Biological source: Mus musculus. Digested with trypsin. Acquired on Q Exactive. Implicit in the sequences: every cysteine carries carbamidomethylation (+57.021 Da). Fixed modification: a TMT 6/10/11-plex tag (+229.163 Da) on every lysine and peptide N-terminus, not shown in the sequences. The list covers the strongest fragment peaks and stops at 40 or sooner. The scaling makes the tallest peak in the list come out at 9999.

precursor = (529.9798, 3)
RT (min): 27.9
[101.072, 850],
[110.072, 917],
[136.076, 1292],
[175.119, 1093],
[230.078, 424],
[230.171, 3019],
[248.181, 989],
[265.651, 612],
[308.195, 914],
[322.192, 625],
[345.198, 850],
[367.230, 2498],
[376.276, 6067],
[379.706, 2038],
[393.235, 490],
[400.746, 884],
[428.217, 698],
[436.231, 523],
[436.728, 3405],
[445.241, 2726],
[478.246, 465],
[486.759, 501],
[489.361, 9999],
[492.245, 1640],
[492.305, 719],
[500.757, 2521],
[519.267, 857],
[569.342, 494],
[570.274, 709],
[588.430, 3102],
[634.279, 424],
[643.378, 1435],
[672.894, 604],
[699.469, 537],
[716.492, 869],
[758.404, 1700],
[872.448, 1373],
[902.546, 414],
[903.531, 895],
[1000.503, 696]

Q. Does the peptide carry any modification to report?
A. No.

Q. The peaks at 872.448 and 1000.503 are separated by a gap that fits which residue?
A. Gap: 128.055 | Match: glutamine (Q) | Residue mass: 128.059

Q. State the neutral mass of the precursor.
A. It comes to 1586.918 Da, via (m/z − 1.00728) × 3.

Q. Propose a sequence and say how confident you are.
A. HYLDNQVIK
Match confidence: firm

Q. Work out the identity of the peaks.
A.
  101.07 Imm-Q
  110.07 Imm-H
  136.08 Imm-Y
  230.08 internal DN
  230.17 cleaved tag
  265.65 b2(2+)
  322.19 b3(2+)
  367.23 b1
  376.28 y1
  379.71 b4(2+)
  428.22 b5-NH3(2+)
  436.73 b5(2+)
  489.36 y2
  492.25 b6-NH3(2+)
  500.76 b6(2+)
  588.43 y3
  643.38 b3
  699.47 y4-NH3
  716.49 y4
  758.40 b4
  872.45 b5
  1000.50 b6

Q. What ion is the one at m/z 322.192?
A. m/z 322.192 represents b3(2+), namely the first 3 residues (HYL), charge 2+.